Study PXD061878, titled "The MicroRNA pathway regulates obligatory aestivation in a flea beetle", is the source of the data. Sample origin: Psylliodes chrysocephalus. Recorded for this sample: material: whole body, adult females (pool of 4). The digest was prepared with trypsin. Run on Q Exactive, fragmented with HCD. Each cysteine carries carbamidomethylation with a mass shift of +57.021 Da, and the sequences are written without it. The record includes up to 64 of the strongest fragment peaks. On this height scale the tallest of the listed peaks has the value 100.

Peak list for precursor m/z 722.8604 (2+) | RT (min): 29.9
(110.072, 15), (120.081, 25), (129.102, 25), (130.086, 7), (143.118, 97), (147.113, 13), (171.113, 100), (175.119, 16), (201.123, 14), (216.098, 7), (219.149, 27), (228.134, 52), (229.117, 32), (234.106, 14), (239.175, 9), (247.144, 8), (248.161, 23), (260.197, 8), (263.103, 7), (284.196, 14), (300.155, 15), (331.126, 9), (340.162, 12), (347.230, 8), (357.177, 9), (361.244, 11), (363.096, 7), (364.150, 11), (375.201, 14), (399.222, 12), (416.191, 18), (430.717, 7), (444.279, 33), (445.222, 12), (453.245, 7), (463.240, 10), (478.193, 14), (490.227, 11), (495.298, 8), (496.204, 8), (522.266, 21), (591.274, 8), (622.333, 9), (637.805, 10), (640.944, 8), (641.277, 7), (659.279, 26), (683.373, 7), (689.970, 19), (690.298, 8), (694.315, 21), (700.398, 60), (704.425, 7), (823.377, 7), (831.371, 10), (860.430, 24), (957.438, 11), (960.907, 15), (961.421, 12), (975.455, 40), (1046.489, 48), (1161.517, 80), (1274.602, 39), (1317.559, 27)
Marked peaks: 147.113 -> y1 +K, 248.161 -> y2 +T, 361.244 -> y3 +I, 700.398 -> y6 +PNQ, 860.430 -> y7 +C, 430.717 -> y7^2, 975.455 -> y8 +S[+27.9949], 1046.489 -> y9 +A, 1161.517 -> y10 +D, 1274.602 -> y11 +L, 637.805 -> y11^2, 171.113 -> b2 +AV, 284.196 -> b3 +L, 399.222 -> b4 +D, 129.102 -> y1-H2O, 130.086 -> y1-NH3, 683.373 -> y6-NH3, 957.438 -> y8-H2O, 143.118 -> a2, 201.123 -> internal LD-CO, 229.117 -> internal LD, 300.155 -> internal LDA, 340.162 -> internal PNQ, 453.245 -> internal PNQI
Likeliest peptide: AVLDAS[+27.9949]CPNQITK (0.90)
Modified residues: formylation on S6
Elemental formula: C60H101N17O22S
Calculated mass: 1443.7028 Da
Error: +2.4 ppm
Taxon: Psylliodes chrysocephalus
Precursor neutral mass: 1443.706 Da
Stretches of unproven order: A1-V2, P8-Q10